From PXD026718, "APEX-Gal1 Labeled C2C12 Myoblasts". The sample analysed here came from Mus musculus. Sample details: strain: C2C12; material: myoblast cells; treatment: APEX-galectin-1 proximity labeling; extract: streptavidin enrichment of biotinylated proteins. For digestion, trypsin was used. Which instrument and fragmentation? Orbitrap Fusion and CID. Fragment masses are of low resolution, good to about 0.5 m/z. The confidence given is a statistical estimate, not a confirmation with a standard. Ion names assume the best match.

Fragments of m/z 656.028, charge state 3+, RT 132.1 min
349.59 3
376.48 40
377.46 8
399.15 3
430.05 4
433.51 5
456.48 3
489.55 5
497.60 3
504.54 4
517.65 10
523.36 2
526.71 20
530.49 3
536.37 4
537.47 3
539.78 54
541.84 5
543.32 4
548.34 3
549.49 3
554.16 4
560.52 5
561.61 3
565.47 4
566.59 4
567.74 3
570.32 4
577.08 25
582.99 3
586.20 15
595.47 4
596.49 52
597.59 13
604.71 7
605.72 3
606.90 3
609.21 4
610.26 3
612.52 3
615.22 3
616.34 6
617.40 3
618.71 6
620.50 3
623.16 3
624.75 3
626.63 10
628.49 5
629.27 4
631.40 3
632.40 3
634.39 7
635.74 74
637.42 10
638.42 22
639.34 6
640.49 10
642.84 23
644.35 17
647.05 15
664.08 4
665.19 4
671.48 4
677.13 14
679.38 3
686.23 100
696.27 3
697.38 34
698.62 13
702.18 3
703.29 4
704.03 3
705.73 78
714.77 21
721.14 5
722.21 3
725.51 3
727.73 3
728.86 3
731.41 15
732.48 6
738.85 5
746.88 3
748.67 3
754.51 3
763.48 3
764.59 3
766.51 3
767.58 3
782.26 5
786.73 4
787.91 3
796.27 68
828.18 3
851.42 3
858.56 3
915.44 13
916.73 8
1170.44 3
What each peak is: 376.48: y1, 596.49: y3, 697.38: y4, 526.71: y8++, 616.34: b3, 731.41: b4, 915.44: b6, 586.20: b9++, 635.74: b10++, 686.23: b11++, 714.77: b12++, 577.08: b9-H2O++, 626.63: b10-H2O++, 677.13: b11-H2O++, 705.73: b12-H2O++, 796.27: b13++ or y5, 377.46: y1 isotope, 597.59: y3 isotope, 732.48: b4 isotope
Assignment: (+229.16)-LSWDPSPSAVTGYK(+229.16)
Probability: 99%
Chemical formula: C85[13C]8H142N18[15N]2O26 | Share of listed intensity explained: 59% | Source protein: Collagen alpha-1(XII) chain (Col12a1, Q60847) | Protein's organism: Mus musculus | Observed mass: 1965.062 Da | Stretches of unproven order: L1-W3, P5-S6, P7-A9